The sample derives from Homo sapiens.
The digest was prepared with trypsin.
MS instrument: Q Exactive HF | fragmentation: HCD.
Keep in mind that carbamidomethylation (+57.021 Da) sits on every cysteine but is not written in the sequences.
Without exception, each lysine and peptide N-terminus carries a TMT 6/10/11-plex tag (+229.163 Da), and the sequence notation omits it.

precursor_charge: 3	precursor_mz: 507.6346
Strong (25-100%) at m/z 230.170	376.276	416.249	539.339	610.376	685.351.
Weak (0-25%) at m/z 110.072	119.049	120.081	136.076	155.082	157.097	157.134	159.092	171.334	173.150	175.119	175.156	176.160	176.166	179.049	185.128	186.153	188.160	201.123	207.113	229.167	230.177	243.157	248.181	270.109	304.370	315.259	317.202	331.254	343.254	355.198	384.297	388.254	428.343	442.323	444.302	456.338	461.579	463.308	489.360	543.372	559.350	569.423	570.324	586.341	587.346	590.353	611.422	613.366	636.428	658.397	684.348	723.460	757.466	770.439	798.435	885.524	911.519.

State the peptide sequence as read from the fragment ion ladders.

The neutral mass calculated from the precursor m/z 507.6346 and charge 3+ is 1519.882 Da.

y ions in order from the C-terminus, measured from water plus a proton (19.018):
y1 376.276: +357.258 = K(+229.16)
y2 539.339: +163.063 = Y
y3 610.376: +71.037 = A
y4 723.460: +113.084 = L/I
Delta mass, final y ion to intact peptide (MH+): 797.43 = a gap, left open

b ladder as read from the N-terminus, with a proton (1.007) as the base:
b1 416.249: +415.242 = W with the terminal +229.16
b3 570.324: +154.075 = a gap, perhaps G + P
b4 685.351: +115.027 = D
b5 798.435: +113.084 = L/I
b6 911.519: +113.084 = L/I
The last b ion falls 591.36 short of MH+ minus water, which corresponds to a gap, left open

Reading, N- to C-terminus: W[gap 154.075]DLLAYK (unresolved stretches are given as masses). L = Leu or Ile.

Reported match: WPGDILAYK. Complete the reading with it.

154.075: PG, 154.074 by calculation
The whole peptide comes to 1519.880 Da, against 1519.882 measured.

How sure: very high
Peak identities:
- 136.076: Y immonium
- 155.082: int(PG)
- 157.134: int(LA-CO)
- 159.092: W immonium
- 185.128: int(LA)
- 230.170: intact tag
- 270.109: int(PGD)
- 376.276: y1
- 388.254: a1
- 416.249: b1
- 539.339: y2
- 570.324: b3
- 610.376: y3
- 685.351: b4
- 723.460: y4
- 770.439: a5
- 798.435: b5
- 911.519: b6